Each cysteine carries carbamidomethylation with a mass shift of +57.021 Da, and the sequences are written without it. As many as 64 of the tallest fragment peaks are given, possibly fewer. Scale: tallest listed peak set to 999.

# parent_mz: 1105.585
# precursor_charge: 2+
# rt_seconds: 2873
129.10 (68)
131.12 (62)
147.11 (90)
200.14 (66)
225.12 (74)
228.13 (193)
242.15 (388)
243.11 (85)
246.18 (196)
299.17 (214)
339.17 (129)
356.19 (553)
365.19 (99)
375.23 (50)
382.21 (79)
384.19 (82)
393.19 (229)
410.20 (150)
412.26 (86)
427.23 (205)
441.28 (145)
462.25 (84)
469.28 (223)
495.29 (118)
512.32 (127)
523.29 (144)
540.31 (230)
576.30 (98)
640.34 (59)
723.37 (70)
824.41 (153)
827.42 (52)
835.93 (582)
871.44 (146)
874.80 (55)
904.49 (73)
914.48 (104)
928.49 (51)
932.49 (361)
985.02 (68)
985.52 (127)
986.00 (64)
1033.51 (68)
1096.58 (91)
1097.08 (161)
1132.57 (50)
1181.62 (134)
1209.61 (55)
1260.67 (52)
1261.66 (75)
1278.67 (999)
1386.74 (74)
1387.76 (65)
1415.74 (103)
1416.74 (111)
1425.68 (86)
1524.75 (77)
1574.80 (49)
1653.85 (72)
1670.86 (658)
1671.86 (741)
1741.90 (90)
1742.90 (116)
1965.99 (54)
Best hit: LQNLAPGTHPPFITFNSEVK (prob. 99%)
PTMs: none; Calculated monoisotopic mass: 2209.1532 Da; Matched intensity: 82%; Bonds covered: 14 of 19; Source protein: Chloride intracellular channel protein 4 (CLIC4, Q9Y696); Stretches of unproven order: L1-Q2, P6-T8, P11-I13
Assignments: 129.10 -> y1-H2O | 147.11 -> y1 | 200.14 -> internal NL-CO | 225.12 -> b2-NH3 | 228.13 -> internal NL | 242.15 -> b2 | 243.11 -> internal QN | 246.18 -> y2 | 299.17 -> internal NLA | 339.17 -> b3-NH3 | 356.19 -> b3 | 375.23 -> y3 | 393.19 -> internal PGTH | 427.23 -> internal QNLA | 441.28 -> a4 | 462.25 -> y4 | 469.28 -> b4 | 512.32 -> a5 | 523.29 -> b5-NH3 | 540.31 -> b5 | 576.30 -> y5 | 723.37 -> y6 | 824.41 -> y7 | 827.42 -> y15-NH3++ | 835.93 -> y15++ | 871.44 -> y16++ | 914.48 -> b9-H2O | 932.49 -> b9 | 1096.58 -> precursor-H2O++ | 1097.08 -> precursor-NH3++ | 1181.62 -> y10 | 1260.67 -> y11-H2O | 1261.66 -> y11-H2O isotope | 1278.67 -> y11 | 1415.74 -> y12 | 1416.74 -> y12 isotope | 1670.86 -> y15 | 1671.86 -> y15 isotope | 1741.90 -> y16 | 1742.90 -> y16 isotope

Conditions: Taxonomy: Homo sapiens. Fragmented using HCD.